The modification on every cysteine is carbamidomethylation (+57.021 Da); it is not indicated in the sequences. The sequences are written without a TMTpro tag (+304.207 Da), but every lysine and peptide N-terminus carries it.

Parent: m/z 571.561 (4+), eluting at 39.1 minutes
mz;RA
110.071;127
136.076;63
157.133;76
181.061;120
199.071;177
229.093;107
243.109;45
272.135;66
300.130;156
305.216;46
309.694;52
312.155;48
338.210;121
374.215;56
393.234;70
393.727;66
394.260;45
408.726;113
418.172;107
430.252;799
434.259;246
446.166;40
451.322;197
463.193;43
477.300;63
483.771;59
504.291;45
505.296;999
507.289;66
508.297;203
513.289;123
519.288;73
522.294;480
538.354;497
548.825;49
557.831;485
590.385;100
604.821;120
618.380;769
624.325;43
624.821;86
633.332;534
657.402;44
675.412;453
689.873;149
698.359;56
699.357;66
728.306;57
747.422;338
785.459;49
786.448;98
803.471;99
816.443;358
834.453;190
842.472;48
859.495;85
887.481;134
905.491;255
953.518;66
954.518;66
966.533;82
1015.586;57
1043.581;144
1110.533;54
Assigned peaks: 451.322: y1; 538.354: y2; 675.412: y3; 338.210: y3(2+); 803.471: y4; 966.533: y5; 483.771: y5(2+); 519.288: y6(2+); 604.821: y8(2+); 633.332: y9(2+); 689.873: y10(2+); 434.259: b1; 505.296: b2; 618.380: b3; 747.422: b4; 834.453: b5; 905.491: b6; 657.402: y3-18; 785.459: y4-18; 786.448: y4-17; 393.234: y4-18(2+); 393.727: y4-17(2+); 624.325: y9-18(2+); 624.821: y9-17(2+); 816.443: b5-18; 887.481: b6-18; 477.300: a2; 590.385: a3; 229.093: int. GGN; 243.109: int. GNA; 300.130: int. GGNA; 110.071: immonium H; 136.076: immonium Y; 305.216: whole tag
Top hit: EAIESAIGGNAYQHSK - firm
Modifications: only the fixed ones; Formula: C87[13C]14H161N23[15N]4O32; Calculated mass: 2282.2152 Da; Share of listed intensity explained: 64%; Bonds covered: 14 of 15; Protein: Dynein light chain Tctex-type 1 (DYNLT1, P63172); Protein positions: 23-38; Organism: Homo sapiens; Order not shown by the fragments: G9-N10

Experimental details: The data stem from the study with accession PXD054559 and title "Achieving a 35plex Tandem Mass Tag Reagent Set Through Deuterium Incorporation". The sample material stems from Homo sapiens. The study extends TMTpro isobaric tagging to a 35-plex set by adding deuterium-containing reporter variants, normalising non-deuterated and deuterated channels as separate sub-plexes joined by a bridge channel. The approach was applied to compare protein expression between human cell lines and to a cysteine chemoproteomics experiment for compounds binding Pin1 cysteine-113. Sample conditions: material: cells. The proteins were cleaved with trypsin. The data were collected using HCD fragmentation.